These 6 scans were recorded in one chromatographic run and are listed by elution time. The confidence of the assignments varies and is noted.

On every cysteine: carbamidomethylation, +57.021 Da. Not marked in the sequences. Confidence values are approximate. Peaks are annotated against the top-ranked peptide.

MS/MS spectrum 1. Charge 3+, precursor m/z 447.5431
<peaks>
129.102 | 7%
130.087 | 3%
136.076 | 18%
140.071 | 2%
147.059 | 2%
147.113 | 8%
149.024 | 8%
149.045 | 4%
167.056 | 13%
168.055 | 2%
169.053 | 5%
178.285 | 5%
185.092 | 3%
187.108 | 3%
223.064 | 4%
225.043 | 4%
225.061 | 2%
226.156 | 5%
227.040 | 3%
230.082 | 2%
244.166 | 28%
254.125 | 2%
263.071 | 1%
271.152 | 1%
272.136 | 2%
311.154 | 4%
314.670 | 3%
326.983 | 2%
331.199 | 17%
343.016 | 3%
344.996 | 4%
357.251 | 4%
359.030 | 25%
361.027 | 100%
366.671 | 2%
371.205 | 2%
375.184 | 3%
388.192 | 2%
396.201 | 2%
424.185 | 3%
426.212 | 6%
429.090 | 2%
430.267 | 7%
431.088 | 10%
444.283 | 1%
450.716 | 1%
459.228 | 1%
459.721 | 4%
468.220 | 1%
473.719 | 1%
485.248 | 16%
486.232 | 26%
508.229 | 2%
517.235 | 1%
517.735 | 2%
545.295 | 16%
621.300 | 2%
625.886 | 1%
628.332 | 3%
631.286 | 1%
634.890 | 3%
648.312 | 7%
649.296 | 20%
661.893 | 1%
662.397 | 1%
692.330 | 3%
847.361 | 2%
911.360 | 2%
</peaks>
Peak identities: {"147.113": "y1 +K", "244.166": "y2 +P", "331.199": "y3 +S", "430.267": "y4 +V", "545.295": "y5 +D", "692.330": "y6 +M[+15.9949]", "272.136": "b2 +DR", "371.205": "b3 +V", "486.232": "b4 +D", "649.296": "b5 +Y", "911.360": "b7 +M[+15.9949]D", "129.102": "y1-H2O", "130.087": "y1-NH3", "226.156": "y2-H2O", "628.332": "y6-CH4SO", "254.125": "b2-H2O", "468.220": "b4-H2O", "631.286": "b5-H2O", "847.361": "b7-CH4SO", "621.300": "a5", "426.212": "precursor-CH4SO+++", "136.076": "Y immonium"}
Best candidate: DRVDYM[+15.9949]DVSPK, 99%
Matched intensity: 40%

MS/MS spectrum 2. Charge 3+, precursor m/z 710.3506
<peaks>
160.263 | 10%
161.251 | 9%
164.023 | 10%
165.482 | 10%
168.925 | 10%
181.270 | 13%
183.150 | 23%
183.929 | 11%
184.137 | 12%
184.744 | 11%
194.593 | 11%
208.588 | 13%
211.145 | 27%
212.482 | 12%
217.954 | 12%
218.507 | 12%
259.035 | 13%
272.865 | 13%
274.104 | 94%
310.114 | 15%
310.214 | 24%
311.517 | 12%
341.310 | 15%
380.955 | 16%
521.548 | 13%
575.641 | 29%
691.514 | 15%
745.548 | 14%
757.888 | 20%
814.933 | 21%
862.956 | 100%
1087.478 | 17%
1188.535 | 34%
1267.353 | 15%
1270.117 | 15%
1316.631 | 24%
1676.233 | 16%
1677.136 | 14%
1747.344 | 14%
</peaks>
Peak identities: {"1087.478": "y9", "1188.535": "y10 +T", "1316.631": "y11 +K", "757.888": "y13++ +VV", "862.956": "y15++ +PL", "274.104": "b3 +SGE", "310.214": "internal PLV"}
Best candidate: SGEMPLVVKTEGHESLCQK, 90%
Matched intensity: 41%

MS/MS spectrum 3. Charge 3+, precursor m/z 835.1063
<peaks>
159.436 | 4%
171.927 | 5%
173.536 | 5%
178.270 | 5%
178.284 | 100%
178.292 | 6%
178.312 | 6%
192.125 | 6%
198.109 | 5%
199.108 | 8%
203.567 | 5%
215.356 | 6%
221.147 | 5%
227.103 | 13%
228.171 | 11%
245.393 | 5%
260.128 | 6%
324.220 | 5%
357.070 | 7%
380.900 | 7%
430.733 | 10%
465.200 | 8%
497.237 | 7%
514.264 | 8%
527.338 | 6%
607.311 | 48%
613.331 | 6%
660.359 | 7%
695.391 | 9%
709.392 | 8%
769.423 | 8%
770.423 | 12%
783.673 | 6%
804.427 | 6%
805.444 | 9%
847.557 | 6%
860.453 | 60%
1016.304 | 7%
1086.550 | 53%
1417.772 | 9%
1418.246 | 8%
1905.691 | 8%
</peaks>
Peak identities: {"607.311": "y5", "860.453": "y8 +PGV", "430.733": "y8++", "1086.550": "y10 +PE", "228.171": "b2 +VK", "805.444": "b7", "1417.772": "b13", "709.392": "b13++", "465.200": "internal TYEA"}
Best candidate: VKTYEAIVKGDNVPEPGVPESFK, 60%

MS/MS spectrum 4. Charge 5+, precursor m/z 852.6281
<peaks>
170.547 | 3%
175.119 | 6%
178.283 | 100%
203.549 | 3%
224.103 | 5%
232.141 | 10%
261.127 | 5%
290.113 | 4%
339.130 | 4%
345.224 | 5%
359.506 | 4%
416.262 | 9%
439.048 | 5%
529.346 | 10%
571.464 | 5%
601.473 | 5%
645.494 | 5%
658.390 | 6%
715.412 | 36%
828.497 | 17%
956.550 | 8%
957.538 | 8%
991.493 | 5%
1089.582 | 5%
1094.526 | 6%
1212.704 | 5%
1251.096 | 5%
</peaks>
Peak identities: {"175.119": "y1 +R", "232.141": "y2 +G", "345.224": "y3 +L", "416.262": "y4 +A", "529.346": "y5 +L", "658.390": "y6 +E", "715.412": "y7 +G", "828.497": "y8 +L", "957.538": "y9 +E", "1251.096": "b23-NH3++"}
Best candidate: SNQGTCYNQRPIVSVGDEVVKGEILADGPSMELGELALGR, 60%

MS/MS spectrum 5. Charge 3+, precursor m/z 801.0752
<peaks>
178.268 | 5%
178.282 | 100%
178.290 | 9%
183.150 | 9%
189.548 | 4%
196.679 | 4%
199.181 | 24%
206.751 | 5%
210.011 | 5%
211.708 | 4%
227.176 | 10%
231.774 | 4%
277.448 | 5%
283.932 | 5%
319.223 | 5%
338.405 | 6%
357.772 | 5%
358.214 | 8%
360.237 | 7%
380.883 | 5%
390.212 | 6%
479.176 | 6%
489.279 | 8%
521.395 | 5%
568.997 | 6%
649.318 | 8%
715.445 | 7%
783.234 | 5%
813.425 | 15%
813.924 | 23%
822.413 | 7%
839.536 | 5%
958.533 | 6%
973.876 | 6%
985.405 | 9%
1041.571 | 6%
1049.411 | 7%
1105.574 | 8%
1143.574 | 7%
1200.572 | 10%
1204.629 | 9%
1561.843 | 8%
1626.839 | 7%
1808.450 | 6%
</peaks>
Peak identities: {"360.237": "y3 +GRK", "489.279": "y4 +E", "715.445": "y6 +LI", "958.533": "y8 +QD", "1105.574": "y9 +M[+15.9949]", "813.425": "y13++", "227.176": "b2 +LL", "1041.571": "y9-CH4SO", "1204.629": "y10-CH4SO", "1561.843": "y13-CH4SO", "199.181": "a2", "358.214": "internal PFL", "479.176": "internal YEDA", "813.924": "y13++ isotope"}
Best candidate: LLYEDAAPFLYM[+15.9949]QDLIEGRK, 90%
Matched intensity: 35%

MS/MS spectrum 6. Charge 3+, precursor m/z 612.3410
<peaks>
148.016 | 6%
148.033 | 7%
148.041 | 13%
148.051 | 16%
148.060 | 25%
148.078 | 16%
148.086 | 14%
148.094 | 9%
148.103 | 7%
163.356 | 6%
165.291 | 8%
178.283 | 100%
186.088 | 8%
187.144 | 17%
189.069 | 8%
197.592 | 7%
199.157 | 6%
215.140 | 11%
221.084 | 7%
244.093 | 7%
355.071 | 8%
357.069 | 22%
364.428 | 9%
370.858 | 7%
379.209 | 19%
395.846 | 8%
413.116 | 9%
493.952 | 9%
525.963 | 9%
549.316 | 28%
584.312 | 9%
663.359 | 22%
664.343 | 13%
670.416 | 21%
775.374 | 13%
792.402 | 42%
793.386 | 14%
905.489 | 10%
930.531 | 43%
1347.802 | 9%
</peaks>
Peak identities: {"379.209": "y3 +GFR", "549.316": "y5 +GI", "663.359": "y6 +N", "792.402": "y7 +E", "905.489": "y8 +L", "215.140": "b2 +TL", "670.416": "b6", "930.531": "b8 +PY", "775.374": "y7-NH3", "187.144": "a2"}
Best candidate: TLDKVLPYLENGIGFR, 90%
Matched intensity: 36%

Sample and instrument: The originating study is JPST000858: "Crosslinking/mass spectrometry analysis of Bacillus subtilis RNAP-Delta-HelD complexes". Sample conditions: organism: Bacillus subtilis; material: purified RNA polymerase complex; genotype: RNAP from helD and rpoE (delta) deletion strain; treatment: HelD added; extract: unfractionated digest (10%). Protein digestion was performed with trypsin. The spectra were recorded on Orbitrap Fusion Lumos.